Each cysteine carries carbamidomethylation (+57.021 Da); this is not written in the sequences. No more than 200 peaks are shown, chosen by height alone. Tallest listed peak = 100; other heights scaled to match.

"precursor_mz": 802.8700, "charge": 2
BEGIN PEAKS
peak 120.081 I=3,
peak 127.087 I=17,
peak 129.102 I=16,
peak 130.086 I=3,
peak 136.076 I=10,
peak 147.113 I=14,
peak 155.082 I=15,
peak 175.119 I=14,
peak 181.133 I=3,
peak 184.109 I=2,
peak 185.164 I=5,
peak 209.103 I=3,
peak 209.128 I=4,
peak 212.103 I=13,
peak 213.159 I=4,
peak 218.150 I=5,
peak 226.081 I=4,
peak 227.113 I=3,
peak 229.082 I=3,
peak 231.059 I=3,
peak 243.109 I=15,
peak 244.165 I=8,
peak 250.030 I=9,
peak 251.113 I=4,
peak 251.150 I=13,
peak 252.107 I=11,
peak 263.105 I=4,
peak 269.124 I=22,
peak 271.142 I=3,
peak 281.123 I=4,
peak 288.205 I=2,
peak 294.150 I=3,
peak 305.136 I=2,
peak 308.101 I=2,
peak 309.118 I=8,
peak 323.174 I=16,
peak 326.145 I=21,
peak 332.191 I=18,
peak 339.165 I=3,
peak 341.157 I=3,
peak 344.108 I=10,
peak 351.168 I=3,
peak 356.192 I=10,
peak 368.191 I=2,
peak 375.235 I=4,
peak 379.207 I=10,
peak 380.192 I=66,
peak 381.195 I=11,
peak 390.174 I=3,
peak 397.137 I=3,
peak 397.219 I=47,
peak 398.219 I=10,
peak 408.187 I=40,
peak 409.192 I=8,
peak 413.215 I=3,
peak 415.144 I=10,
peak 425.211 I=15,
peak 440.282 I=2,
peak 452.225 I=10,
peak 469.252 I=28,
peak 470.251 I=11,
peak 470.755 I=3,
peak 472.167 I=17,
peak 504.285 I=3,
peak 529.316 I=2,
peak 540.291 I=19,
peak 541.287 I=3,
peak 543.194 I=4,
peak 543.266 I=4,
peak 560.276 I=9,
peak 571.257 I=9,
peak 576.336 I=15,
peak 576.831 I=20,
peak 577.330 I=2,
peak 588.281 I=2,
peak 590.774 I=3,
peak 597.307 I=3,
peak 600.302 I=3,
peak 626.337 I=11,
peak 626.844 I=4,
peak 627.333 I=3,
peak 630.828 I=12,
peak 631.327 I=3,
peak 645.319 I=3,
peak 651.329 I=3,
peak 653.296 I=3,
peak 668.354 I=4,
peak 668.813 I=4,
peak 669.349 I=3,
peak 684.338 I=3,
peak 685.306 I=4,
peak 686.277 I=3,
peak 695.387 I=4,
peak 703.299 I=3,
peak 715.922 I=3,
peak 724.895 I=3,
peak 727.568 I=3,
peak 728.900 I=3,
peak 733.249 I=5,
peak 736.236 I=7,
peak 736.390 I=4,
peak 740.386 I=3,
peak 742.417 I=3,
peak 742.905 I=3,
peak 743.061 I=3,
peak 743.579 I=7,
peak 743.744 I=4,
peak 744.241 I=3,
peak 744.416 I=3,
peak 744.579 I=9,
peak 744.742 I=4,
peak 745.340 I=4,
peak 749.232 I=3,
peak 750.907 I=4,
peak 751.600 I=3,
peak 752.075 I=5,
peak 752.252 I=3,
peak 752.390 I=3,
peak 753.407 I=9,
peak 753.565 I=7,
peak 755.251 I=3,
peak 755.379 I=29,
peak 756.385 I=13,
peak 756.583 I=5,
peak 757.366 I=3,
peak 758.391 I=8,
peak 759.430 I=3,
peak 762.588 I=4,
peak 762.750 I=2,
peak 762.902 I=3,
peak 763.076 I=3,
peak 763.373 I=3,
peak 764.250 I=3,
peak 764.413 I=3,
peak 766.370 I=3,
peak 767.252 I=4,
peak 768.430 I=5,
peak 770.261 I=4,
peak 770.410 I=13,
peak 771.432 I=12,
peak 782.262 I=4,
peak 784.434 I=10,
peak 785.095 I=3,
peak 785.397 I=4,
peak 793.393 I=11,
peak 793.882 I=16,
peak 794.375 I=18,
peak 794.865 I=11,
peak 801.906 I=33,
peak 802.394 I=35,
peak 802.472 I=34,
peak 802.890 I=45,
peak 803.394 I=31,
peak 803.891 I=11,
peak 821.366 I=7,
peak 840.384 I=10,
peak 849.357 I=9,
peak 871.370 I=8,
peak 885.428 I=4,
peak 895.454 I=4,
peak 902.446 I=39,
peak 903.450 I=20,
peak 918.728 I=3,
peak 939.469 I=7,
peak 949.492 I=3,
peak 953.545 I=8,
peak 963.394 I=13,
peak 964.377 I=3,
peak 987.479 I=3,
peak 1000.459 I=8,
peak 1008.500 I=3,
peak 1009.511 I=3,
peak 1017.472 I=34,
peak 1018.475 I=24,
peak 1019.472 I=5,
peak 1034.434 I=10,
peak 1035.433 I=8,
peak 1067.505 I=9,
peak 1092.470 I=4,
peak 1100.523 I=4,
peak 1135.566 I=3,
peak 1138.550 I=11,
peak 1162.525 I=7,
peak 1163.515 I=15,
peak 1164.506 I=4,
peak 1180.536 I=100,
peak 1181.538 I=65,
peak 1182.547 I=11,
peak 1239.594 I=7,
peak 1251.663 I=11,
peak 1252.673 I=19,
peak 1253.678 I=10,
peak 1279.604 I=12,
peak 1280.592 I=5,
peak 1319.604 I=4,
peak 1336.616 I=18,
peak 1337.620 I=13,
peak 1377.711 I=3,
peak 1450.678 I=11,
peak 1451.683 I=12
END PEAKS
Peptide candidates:
1) GPNGVYDFSQAHNAK (confidence 99%)
Modified residues: none
Elemental formula: C70H101N21O23
Cleavages seen: 13 of 14
Protein's organism: Homo sapiens
Measured neutral mass: 1603.725 Da
Matched peaks:
mz,ion
120.081,imm(F)
127.087,a2+
129.102,y1-H2O+
130.086,y1-NH3+
136.076,imm(Y)
147.113,y1+
155.082,b2+
184.109,PN-CO internal
209.103,AH internal
212.103,PN internal
218.150,y2+
251.113,b3-H2O+
252.107,HN internal
269.124,b3+
271.142,NGV internal
309.118,b4-NH3+
326.145,b4+
332.191,y3+
368.191,PNGV internal
397.219,a5+
398.219,a5+ isotope
408.187,b5-NH3+
409.192,b5-NH3+ isotope
425.211,b5+
452.225,y4-NH3+
469.252,y4+
470.251,y4+ isotope
540.291,y5+
571.257,b6-NH3+
588.281,b6+
590.774,y10++
651.329,y6-NH3+
668.354,y6+
668.813,y12++
686.277,b7-NH3+
703.299,b7+
755.379,y7+
756.385,y7+ isotope
793.882,prec-H2O++
885.428,y8-NH3+
902.446,y8+
903.450,y8+ isotope
1000.459,y9-NH3+
1017.472,y9+
1018.475,y9+ isotope
1019.472,y9+ 2nd isotope
1162.525,y10-H2O+
1163.515,y10-NH3+
1180.536,y10+
1181.538,y10+ isotope
1182.547,y10+ 2nd isotope
1279.604,y11+
1319.604,y12-NH3+
1336.616,y12+
1337.620,y12+ isotope
1450.678,y13+
1451.683,y13+ isotope

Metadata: Sample origin: Homo sapiens. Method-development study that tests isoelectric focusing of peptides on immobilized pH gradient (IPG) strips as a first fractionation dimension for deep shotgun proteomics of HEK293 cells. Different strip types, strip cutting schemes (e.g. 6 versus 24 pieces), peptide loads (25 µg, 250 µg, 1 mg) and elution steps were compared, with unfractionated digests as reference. Conditions of this sample: run type: fraction series; strain: HEK293; material: cells; dose: 250 µg peptide; fraction: 06. The proteins were cleaved with trypsin. Ions fragmented via HCD.